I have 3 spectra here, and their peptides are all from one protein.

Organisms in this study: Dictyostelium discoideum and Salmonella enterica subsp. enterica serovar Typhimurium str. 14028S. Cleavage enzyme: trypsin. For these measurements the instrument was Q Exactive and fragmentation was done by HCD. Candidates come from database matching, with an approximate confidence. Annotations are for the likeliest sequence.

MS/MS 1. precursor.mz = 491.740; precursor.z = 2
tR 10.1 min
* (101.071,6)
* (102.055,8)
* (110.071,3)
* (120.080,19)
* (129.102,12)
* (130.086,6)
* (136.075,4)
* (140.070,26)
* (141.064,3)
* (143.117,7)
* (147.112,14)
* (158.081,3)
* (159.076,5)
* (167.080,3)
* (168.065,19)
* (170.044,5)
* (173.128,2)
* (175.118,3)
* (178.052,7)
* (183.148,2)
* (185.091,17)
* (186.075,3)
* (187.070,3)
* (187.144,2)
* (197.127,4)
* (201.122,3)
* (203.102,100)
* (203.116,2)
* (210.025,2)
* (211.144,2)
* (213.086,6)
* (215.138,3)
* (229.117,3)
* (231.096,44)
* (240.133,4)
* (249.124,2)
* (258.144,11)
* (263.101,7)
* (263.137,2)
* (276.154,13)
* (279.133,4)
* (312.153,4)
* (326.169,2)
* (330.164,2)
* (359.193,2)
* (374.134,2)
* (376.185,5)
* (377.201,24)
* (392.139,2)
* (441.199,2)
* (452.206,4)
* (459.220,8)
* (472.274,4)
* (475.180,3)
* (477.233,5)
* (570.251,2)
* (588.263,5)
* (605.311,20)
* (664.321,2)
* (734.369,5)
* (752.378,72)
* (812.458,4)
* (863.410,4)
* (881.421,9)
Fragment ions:
immonium E 102.06
immonium F 120.08
y(1)-H2O 129.10
y(1)-NH3 130.09
y(1) 147.11
int LT-CO 187.14
int LT-H2O 197.13
int DL-CO 201.12
a(2) 203.10
b(2)-H2O 213.09
int LT 215.14
int DL 229.12
b(2) 231.10
y(2)-H2O 258.14
int FD 263.10
y(2) 276.15
int DLT-H2O 312.15
int DLT 330.16
y(3)-H2O 359.19
int FDL 376.19
y(3) 377.20
y(4)-H2O 472.27
b(4)-H2O 475.18
int FDLT 477.23
b(5)-H2O 588.26
y(5) 605.31
y(6)-H2O 734.37
y(6) 752.38
y(7)-H2O 863.41
y(7) 881.42
Likeliest peptide: TEFDLTEK
Conf.: high

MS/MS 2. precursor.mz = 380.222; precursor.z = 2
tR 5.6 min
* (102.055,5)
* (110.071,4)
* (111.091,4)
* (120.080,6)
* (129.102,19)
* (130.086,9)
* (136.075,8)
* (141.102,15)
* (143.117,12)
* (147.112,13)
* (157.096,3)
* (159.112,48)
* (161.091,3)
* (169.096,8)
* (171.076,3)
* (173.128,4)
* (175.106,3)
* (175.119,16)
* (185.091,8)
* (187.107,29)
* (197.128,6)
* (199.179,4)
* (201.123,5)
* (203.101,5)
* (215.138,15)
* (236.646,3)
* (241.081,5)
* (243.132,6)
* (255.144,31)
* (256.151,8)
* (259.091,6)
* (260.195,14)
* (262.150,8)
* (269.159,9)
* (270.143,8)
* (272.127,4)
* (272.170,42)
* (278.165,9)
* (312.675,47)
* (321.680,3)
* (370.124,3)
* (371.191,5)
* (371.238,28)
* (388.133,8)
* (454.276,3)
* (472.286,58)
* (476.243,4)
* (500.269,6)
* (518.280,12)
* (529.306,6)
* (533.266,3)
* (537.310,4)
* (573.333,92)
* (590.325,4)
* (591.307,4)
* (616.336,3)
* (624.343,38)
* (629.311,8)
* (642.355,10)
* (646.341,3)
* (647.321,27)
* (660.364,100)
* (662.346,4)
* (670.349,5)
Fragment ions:
a(2) 159.11
b(2)-H2O 169.10
int TV-CO 173.13
int TT-CO 175.11
y(1) 175.12
int TT-H2O 185.09
b(2) 187.11
int VP 197.13
int TV 201.12
int TT 203.10
y(4)++ 236.65
y(2)-NH3 255.14
b(3)-H2O 270.14
y(2) 272.17
y(5)-H2O++ 278.17
y(6)-H2O++ 321.68
b(4)-H2O 371.19
y(3) 371.24
y(4)-H2O 454.28
y(4) 472.29
y(5) 573.33
y(6)-H2O 642.36
y(6) 660.36
Likeliest peptide: VSTTVPR
Conf.: high

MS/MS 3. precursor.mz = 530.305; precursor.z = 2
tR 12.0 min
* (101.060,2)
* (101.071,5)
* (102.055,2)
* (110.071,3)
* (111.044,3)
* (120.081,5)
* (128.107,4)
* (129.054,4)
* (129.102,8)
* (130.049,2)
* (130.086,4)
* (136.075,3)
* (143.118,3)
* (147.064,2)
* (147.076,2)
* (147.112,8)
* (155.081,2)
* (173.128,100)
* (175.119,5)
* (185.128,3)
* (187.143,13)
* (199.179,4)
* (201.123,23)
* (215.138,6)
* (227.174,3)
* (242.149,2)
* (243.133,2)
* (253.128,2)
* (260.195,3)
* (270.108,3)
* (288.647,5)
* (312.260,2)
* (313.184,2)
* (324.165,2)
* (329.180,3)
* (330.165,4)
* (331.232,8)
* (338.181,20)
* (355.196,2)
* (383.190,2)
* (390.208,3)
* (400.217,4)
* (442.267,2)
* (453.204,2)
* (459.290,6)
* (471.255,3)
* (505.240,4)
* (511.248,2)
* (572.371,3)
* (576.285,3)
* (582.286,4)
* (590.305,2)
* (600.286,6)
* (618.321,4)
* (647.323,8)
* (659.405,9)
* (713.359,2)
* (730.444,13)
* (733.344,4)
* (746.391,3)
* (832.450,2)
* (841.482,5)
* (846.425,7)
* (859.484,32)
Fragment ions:
immonium Q 101.07
immonium E 102.06
y(1)-H2O 129.10
y(1)-NH3 130.09
y(1) 147.11
a(2) 173.13
int AI 185.13
b(2) 201.12
int LQ 242.15
int IE 243.13
y(2) 260.20
int LQA 313.18
int SLQ 329.18
b(3) 330.17
y(3) 331.23
b(4)-H2O 383.19
int ASLQ 400.22
y(4)-NH3 442.27
y(4) 459.29
y(5) 572.37
y(6) 659.41
y(7) 730.44
y(8)-H2O 841.48
y(8) 859.48
Likeliest peptide: SIEASLQAIK
Conf.: high
Probably co-isolated: TLLDIDNTR, charge 2, m/z 530.78; its peaks: y(1) 175.12, b(2) 215.14, y(3) 390.21, y(5) 618.32, y(6) 733.34, y(7) 846.43

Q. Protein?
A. Large ribosomal subunit protein uL3 (rpl3, P34113, Dictyostelium discoideum).

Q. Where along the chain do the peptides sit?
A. SIEASLQAIK (146-155), VSTTVPR (263-269), TEFDLTEK (304-311).

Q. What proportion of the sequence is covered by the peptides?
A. The peptides include 25 of the 398 residues of the protein (6%).